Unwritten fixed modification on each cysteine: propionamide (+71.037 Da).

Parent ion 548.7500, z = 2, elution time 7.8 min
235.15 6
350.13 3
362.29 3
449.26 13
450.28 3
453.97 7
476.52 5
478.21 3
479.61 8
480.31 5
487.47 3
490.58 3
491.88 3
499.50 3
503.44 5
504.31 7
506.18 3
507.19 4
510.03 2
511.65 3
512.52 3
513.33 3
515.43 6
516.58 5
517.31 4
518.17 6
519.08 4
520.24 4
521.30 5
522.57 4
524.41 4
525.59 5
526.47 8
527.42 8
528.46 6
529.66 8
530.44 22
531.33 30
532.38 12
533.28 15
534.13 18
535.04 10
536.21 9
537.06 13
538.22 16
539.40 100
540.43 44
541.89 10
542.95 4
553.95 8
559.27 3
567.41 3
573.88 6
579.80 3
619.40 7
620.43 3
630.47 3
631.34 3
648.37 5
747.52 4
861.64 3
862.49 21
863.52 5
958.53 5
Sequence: SM(+15.99)DQAVSSGAK, very strong
Mass error: -1.1 ppm
Share of listed intensity explained: 40%
Bonds covered: 5 of 10
Precursor neutral mass: 1095.485 Da
Residues whose order the peaks leave open: S1-M2, A5-V6, S8-K11
Peak assignments:
235.15	b2
350.13	b3
362.29	y4
449.26	y5
478.21	b4
530.44	y6-H2O
531.33	y6-NH3 or b5-H2O
539.40	p-H2O^2+
619.40	y7
620.43	y7 isotope
648.37	b6
747.52	y8
862.49	y9
863.52	y9 isotope

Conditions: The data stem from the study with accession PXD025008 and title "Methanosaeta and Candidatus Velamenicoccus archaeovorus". Conditions of this sample: run type: fraction series; organism: Methanosaeta and Candidatus Velamenicoccus archaeovorus (enrichment culture); material: cells; medium: methanogenic medium with limonene as carbon source; extract: 10 000 S pellet (10kS cells); fraction: gel slice 02. The enzyme used for digestion was trypsin. The instrument was LTQ Orbitrap Velos, and the fragmentation method was CID. MS2 resolution: low (0.5 m/z tolerance).